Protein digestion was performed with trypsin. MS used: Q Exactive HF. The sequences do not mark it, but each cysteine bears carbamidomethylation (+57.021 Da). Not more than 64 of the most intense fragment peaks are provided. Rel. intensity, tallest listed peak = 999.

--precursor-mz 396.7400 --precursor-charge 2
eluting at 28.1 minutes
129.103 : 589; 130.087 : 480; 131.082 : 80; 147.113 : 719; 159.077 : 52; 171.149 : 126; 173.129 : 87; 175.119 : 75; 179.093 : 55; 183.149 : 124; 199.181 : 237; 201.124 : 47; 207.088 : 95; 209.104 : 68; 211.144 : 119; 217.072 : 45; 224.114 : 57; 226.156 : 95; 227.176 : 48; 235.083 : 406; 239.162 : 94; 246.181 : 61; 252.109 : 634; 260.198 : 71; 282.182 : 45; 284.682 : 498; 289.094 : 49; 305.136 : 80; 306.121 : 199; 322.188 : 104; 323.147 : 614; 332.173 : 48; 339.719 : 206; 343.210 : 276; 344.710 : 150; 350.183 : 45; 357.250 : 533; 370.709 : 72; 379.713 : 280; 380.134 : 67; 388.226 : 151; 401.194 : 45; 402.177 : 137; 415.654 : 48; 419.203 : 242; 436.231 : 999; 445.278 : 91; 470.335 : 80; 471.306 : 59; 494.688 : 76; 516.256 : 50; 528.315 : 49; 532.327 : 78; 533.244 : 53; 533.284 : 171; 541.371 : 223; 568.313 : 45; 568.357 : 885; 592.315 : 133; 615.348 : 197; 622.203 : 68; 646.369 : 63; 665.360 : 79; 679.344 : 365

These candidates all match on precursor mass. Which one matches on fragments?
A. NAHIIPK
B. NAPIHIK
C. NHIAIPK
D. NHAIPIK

D
Matched b and y ion counts: 7 for A, 5 for B, 7 for C and 11 for D.

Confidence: almost certain
Annotation:
- 129.10: y1-H2O
- 130.09: y1-NH3
- 147.11: y1
- 183.15: int(IP-CO)
- 209.10: int(HA)
- 211.14: int(IP)
- 224.11: a2
- 235.08: b2-NH3
- 252.11: b2
- 260.20: y2
- 282.18: int(AIP)
- 305.14: b3-H2O
- 306.12: b3-NH3
- 322.19: int(HAI)
- 323.15: b3
- 339.72: y6 2+
- 357.25: y3
- 388.23: precursor-NH3 2+
- 419.20: b4-NH3
- 436.23: b4
- 470.34: y4
- 516.26: b5-NH3
- 533.28: b5
- 541.37: y5
- 646.37: b6